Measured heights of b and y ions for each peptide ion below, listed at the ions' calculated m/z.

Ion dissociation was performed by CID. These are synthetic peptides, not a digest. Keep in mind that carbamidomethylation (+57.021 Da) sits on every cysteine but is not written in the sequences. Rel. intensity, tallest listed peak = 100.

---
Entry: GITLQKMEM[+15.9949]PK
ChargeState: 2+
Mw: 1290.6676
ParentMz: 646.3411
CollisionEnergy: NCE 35
peak_list:
  244.17: 24.57  # y2
  272.16: 21.02  # b3
  321.20: 0.57  # b6^2+
  326.15: 0.50  # y5^2+
  385.24: 10.17  # b4
  390.19: 2.61  # y6^2+
  391.20: 24.32  # y3
  451.24: 0.89  # b8^2+
  454.22: 4.31  # y7^2+
  510.76: 25.63  # y8^2+
  513.30: 12.16  # b5
  520.24: 21.44  # y4
  524.76: 2.55  # b9^2+
  561.29: 100.00  # y9^2+
  573.29: 2.69  # b10^2+
  617.83: 5.92  # y10^2+
  641.40: 0.06  # b6
  651.28: 13.17  # y5
  772.44: 13.78  # b7
  779.38: 63.87  # y6
  901.48: 29.59  # b8
  907.44: 41.06  # y7
  1020.52: 15.38  # y8
  1048.52: 37.30  # b9
  1121.57: 13.31  # y9
  1145.57: 6.05  # b10

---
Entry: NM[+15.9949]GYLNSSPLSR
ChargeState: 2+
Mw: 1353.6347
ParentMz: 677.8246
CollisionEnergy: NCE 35
peak_list:
  262.09: 37.70  # b2
  262.15: 37.70  # y2
  319.11: 12.84  # b3
  375.24: 2.03  # y3
  437.24: 4.06  # y8^2+
  472.29: 78.08  # y4
  482.17: 34.20  # b4
  518.77: 0.68  # y9^2+
  547.29: 1.28  # y10^2+
  559.32: 47.97  # y5
  595.25: 23.49  # b5
  620.80: 21.64  # y11^2+
  646.35: 60.74  # y6
  709.30: 15.01  # b6
  760.39: 87.50  # y7
  796.33: 11.63  # b7
  873.48: 100.00  # y8
  883.36: 13.93  # b8
  980.41: 0.54  # b9
  1036.54: 15.06  # y9
  1093.50: 87.60  # b10
  1093.56: 87.60  # y10
  1180.53: 3.54  # b11
  1240.60: 0.08  # y11

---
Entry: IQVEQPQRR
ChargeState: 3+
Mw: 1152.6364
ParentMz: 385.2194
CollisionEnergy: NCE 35
peak_list:
  166.11: 0.48  # y2^2+
  175.12: 0.94  # y1
  230.14: 0.07  # y3^2+
  242.15: 19.57  # b2
  278.67: 0.62  # y4^2+
  331.22: 0.13  # y2
  341.22: 4.91  # b3
  342.70: 6.59  # y5^2+
  407.22: 9.48  # y6^2+
  456.75: 100.00  # y7^2+
  459.28: 0.27  # y3
  470.26: 0.54  # b4
  490.27: 0.43  # b8^2+
  520.78: 25.68  # y8^2+
  556.33: 0.13  # y4
  598.32: 0.05  # b5
  684.39: 0.01  # y5
  695.37: 0.02  # b6
  823.43: 0.02  # b7
  979.53: 0.01  # b8

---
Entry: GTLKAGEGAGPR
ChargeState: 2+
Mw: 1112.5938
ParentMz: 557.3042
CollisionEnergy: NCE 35
peak_list:
  159.08: 0.09  # b2
  175.12: 0.54  # y1
  272.16: 3.43  # b3
  272.17: 3.43  # y2
  322.16: 0.86  # y7^2+
  329.18: 5.19  # b7^2+
  329.19: 5.19  # y3
  393.21: 0.53  # b9^2+
  400.23: 6.30  # y4
  400.26: 6.30  # b4
  421.72: 35.21  # b10^2+
  421.73: 35.21  # y9^2+
  457.25: 24.23  # y5
  471.29: 21.02  # b5
  478.27: 25.98  # y10^2+
  528.31: 4.80  # b6
  586.29: 5.63  # y6
  643.32: 59.42  # y7
  657.36: 10.57  # b7
  714.35: 100.00  # y8
  714.38: 100.00  # b8
  785.42: 3.26  # b9
  842.44: 17.81  # b10
  842.45: 17.81  # y9
  939.49: 1.43  # b11
  955.53: 1.68  # y10

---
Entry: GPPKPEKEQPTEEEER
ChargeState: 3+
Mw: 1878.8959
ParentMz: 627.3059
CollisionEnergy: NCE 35
peak_list:
  175.12: 0.02  # y1
  217.11: 0.03  # y3^2+
  239.14: 0.14  # b5^2+
  252.13: 2.56  # b3
  303.67: 0.05  # b6^2+
  304.16: 11.71  # y2
  346.15: 0.17  # y5^2+
  367.71: 0.05  # b7^2+
  380.23: 2.96  # b4
  396.67: 0.35  # y6^2+
  432.23: 1.55  # b8^2+
  433.20: 3.53  # y3
  445.20: 10.69  # y7^2+
  477.28: 0.38  # b5
  496.26: 7.01  # b9^2+
  509.23: 0.54  # y8^2+
  544.79: 1.59  # b10^2+
  562.25: 5.69  # y4
  573.75: 4.09  # y9^2+
  595.31: 5.78  # b11^2+
  606.32: 2.71  # b6
  637.80: 2.24  # y10^2+
  659.84: 3.16  # b12^2+
  691.29: 6.94  # y5
  702.32: 1.24  # y11^2+
  724.36: 3.05  # b13^2+
  734.42: 3.83  # b7
  750.84: 72.07  # y12^2+
  788.88: 25.20  # b14^2+
  792.34: 5.85  # y6
  814.89: 18.98  # y13^2+
  853.40: 6.24  # b15^2+
  863.42: 100.00  # y14^2+
  863.46: 100.00  # b8
  889.39: 39.50  # y7
  991.52: 7.37  # b9
  1017.45: 3.12  # y8
  1146.49: 2.77  # y9
  1189.62: 0.11  # b11
  1274.59: 0.55  # y10
  1318.66: 0.02  # b12
  1403.63: 0.19  # y11
  1500.68: 1.00  # y12

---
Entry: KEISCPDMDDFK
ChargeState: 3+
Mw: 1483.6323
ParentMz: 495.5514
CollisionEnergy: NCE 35
peak_list:
  147.11: 1.14  # y1
  186.12: 0.69  # b3^2+
  205.11: 0.18  # y3^2+
  229.63: 1.73  # b4^2+
  258.14: 1.37  # b2
  262.62: 0.39  # y4^2+
  294.18: 7.06  # y2
  309.65: 6.72  # b5^2+
  328.14: 3.85  # y5^2+
  358.18: 0.90  # b6^2+
  371.23: 14.77  # b3
  385.65: 0.49  # y6^2+
  409.21: 4.20  # y3
  415.69: 19.65  # b7^2+
  434.18: 100.00  # y7^2+
  458.26: 9.67  # b4
  481.21: 12.40  # b8^2+
  514.20: 4.60  # y8^2+
  524.24: 19.81  # y4
  538.72: 1.23  # b9^2+
  557.71: 6.26  # y9^2+
  596.24: 5.57  # b10^2+
  614.25: 2.10  # y10^2+
  618.29: 68.41  # b5
  655.28: 22.41  # y5
  669.77: 1.83  # b11^2+
  678.78: 2.12  # y11^2+
  770.30: 5.56  # y6
  830.37: 5.19  # b7
  867.36: 29.69  # y7
  961.41: 0.10  # b8
  1191.47: 0.06  # b10

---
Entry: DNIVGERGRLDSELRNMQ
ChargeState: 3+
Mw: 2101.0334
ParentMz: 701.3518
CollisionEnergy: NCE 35
peak_list:
  230.08: 8.35  # b2
  278.12: 0.72  # y2
  331.18: 0.26  # y5^2+
  343.16: 5.47  # b3
  392.16: 0.69  # y3
  421.21: 0.11  # b8^2+
  439.21: 0.55  # y7^2+
  442.23: 4.17  # b4
  496.73: 0.43  # y8^2+
  499.25: 7.94  # b5
  499.26: 7.94  # b9^2+
  548.26: 2.73  # y4
  553.27: 0.75  # y9^2+
  555.80: 19.53  # b10^2+
  613.32: 100.00  # b11^2+
  628.29: 4.14  # b6
  631.32: 1.90  # y10^2+
  659.83: 7.74  # y11^2+
  661.35: 21.78  # y5
  721.36: 19.73  # b13^2+
  737.88: 7.94  # y12^2+
  777.90: 3.44  # b14^2+
  784.39: 3.99  # b7
  790.39: 3.99  # y6
  802.40: 1.68  # y13^2+
  830.91: 3.43  # y14^2+
  841.42: 3.20  # b8
  855.95: 3.63  # b15^2+
  877.42: 51.81  # y7
  880.45: 5.44  # y15^2+
  912.97: 2.36  # b16^2+
  936.99: 0.77  # y16^2+
  978.49: 7.29  # b17^2+
  992.45: 3.23  # y8
  994.01: 0.39  # y17^2+
  997.52: 0.15  # b9
  1105.53: 3.70  # y9
  1110.60: 0.27  # b10
  1225.63: 0.27  # b11
  1312.66: 0.12  # b12
  1318.65: 0.03  # y11
  1554.79: 0.04  # b14

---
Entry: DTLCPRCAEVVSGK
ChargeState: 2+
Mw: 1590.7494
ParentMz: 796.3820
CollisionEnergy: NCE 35
peak_list:
  291.17: 26.49  # y3
  330.17: 1.56  # b3
  345.20: 0.36  # y7^2+
  390.23: 16.70  # y4
  425.21: 1.25  # y8^2+
  452.19: 0.09  # b7^2+
  487.71: 0.91  # b8^2+
  489.30: 15.75  # y5
  490.20: 5.63  # b4
  503.26: 0.73  # y9^2+
  551.79: 9.55  # y10^2+
  552.23: 10.30  # b9^2+
  601.77: 6.33  # b10^2+
  618.35: 4.24  # y6
  631.80: 19.51  # y11^2+
  651.30: 2.04  # b11^2+
  688.34: 12.08  # y12^2+
  689.38: 3.86  # y7
  694.82: 5.22  # b12^2+
  723.33: 2.69  # b13^2+
  738.87: 100.00  # y13^2+
  743.35: 5.13  # b6
  849.41: 3.91  # y8
  903.38: 1.87  # b7
  974.42: 9.44  # b8
  1005.51: 1.01  # y9
  1102.57: 24.00  # y10
  1103.46: 51.95  # b9
  1202.53: 40.80  # b10
  1262.60: 8.04  # y11
  1301.60: 63.23  # b11
  1375.68: 0.90  # y12
  1388.63: 17.32  # b12
  1445.65: 13.43  # b13